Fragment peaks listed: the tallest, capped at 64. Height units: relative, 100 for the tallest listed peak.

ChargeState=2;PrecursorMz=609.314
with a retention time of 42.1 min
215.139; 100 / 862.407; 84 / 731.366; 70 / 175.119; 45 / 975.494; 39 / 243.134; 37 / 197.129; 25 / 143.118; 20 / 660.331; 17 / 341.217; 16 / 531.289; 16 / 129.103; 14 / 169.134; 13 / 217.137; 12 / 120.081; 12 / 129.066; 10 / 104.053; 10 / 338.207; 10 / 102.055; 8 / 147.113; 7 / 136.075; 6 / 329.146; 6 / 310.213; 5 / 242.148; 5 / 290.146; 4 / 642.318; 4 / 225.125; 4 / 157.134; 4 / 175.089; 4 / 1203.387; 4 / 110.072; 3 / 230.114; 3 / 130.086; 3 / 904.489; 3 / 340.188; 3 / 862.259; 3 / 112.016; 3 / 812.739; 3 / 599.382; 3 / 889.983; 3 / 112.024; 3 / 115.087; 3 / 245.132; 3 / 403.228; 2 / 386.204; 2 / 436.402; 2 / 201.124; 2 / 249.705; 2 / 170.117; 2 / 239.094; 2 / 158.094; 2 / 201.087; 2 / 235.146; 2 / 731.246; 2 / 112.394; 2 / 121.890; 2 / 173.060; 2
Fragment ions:
175.12 → y1 +R
290.15 → y2 +D
403.23 → y3 +L
531.29 → y4 +Q
660.33 → y5 +E
731.37 → y6 +A
862.41 → y7 +M
975.49 → y8 +I
243.13 → b2 +EI
158.09 → y1-NH3
386.20 → y3-NH3
642.32 → y5-H2O
225.13 → b2-H2O
338.21 → b3-H2O
102.06 → a1
215.14 → a2
201.09 → internal AE
217.14 → internal IM-CO
242.15 → internal QL
245.13 → internal IM
329.15 → internal AEQ
104.05 → imm(M)
Candidate peptides:
1. EIIMAEQLDR [99%]
Elemental formula: C51H88N14O18S | Cleavages seen: 8 of 9 | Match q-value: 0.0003 | Protein match: ATP-dependent protease ATPase subunit HslU (hslU, S5ZW75) | Protein positions: 266-275 | Measured neutral mass: 1216.613 Da

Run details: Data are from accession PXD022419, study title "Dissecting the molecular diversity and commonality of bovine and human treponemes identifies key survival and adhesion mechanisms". Experimental condition: organism: Treponema pedis; material: cell pellet. Enzymatic digestion was performed using trypsin. Recorded on Q Exactive.